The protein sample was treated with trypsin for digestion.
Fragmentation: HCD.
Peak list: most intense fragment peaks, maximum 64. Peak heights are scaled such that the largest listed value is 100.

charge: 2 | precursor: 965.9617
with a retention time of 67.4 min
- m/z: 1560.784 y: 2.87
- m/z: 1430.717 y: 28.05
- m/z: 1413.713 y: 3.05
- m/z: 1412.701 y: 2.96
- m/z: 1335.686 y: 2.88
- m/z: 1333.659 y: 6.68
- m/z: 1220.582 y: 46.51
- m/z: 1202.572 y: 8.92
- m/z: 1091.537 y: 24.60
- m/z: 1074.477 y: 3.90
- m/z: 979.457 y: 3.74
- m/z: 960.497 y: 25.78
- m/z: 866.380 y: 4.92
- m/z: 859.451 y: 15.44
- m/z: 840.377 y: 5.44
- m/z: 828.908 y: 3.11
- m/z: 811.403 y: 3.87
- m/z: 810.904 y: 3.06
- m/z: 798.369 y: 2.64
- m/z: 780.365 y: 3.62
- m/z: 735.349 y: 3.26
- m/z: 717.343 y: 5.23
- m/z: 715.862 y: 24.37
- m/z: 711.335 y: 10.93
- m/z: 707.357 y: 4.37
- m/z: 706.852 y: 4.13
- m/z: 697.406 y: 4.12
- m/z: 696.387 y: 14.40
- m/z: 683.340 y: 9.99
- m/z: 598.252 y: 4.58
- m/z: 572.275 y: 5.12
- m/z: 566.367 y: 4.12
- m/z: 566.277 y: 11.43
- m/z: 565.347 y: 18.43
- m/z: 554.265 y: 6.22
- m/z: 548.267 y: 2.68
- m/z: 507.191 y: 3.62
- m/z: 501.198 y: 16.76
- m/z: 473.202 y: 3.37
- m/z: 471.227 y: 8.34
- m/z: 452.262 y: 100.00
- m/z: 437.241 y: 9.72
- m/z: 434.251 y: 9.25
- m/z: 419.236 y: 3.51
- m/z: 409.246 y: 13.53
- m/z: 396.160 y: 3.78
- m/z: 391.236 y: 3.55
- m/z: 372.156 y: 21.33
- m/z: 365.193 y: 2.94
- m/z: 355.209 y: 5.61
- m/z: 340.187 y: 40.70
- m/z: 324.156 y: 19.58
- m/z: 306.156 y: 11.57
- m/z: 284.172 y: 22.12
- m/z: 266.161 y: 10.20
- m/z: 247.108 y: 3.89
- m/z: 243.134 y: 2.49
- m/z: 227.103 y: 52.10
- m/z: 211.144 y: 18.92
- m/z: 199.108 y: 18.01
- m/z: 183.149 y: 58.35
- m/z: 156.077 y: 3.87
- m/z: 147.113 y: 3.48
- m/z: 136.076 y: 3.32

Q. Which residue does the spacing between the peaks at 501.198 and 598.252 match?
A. Difference 97.054, in line with proline (P) (residue mass 97.053).

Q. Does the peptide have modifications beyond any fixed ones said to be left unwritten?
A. Yes, record cyclisation to pyroglutamate on the N-terminus.

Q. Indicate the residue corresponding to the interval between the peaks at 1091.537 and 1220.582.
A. Taking the difference yields 129.045, in agreement with glutamate (E), residue mass 129.043.

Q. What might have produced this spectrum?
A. (-17.03)-QYPEPIEMTYMLPAHK
Match probability: 0.99
Competing matches: -

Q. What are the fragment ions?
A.
147.11: y1+
284.17: y2+
355.21: y3+
452.26: y4+
565.35: y5+
696.39: y6+
859.45: y7+
960.50: y8+
1091.54: y9+
1220.58: y10+
1333.66: y11+
1430.72: y12+
715.86: y12++
828.91: y14++
372.16: b3+
501.20: b4+
598.25: b5+
711.34: b6+
840.38: b7+
266.16: y2-H2O+
434.25: y4-H2O+
1202.57: y10-H2O+
1412.70: y12-H2O+
706.85: y12-H2O++
247.11: a2+
473.20: a4+
683.34: a6+
183.15: int(PI-CO)
199.11: int(PE-CO)
211.14: int(PI)
227.10: int(PE)
243.13: int(IE)
306.16: int(PAH)
324.16: int(PEP)
340.19: int(EPI)
396.16: int(MTY)
437.24: int(PEPI)
471.23: int(PIEM)
572.28: int(PIEMT)
136.08: Y immonium
707.36: y12-H2O++ isotope
1413.71: y12-H2O+ isotope

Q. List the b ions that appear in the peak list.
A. b3, b4, b5, b6 and b7.

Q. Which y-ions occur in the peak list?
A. y1, y2, y3, y4, y5, y6, y7, y8, y9, y10, y11, y12 and y14.

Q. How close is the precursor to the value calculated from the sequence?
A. From the calculated m/z, 965.9575, an error of +4.3 ppm follows.

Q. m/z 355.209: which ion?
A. Assignment for m/z 355.209: y3+, i.e. the last 3 residues (AHK), charge 1+.